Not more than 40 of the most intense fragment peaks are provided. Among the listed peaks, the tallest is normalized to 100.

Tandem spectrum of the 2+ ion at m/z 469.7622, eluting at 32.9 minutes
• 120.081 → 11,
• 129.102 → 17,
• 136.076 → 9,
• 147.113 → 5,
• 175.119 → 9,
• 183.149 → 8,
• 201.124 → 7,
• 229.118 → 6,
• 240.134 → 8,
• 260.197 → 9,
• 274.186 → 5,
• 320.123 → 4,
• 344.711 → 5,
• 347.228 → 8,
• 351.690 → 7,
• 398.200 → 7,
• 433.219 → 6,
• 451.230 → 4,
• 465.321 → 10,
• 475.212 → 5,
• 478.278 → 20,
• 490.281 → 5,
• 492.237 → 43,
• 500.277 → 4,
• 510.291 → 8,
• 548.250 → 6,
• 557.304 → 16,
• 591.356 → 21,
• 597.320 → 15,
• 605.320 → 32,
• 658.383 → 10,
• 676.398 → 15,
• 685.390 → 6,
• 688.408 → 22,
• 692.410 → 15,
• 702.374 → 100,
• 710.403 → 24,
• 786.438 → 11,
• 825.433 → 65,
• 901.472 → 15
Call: IDLSYSLK, probability 99%
Mods: none
Monoisotopic mass: 937.5120 Da
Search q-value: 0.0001
Order not fixed by the main ion series: none
Ions assigned: 147.11 y1, 260.20 y2, 347.23 y3, 510.29 y4, 597.32 y5, 710.40 y6, 825.43 y7, 229.12 b2, 129.10 y1-18, 201.12 a2, 136.08 immonium Y

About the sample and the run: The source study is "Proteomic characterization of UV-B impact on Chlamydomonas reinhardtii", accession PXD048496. Source species: Chlamydomonas reinhardtii. Enzyme: trypsin. Instrument used: Q Exactive HF.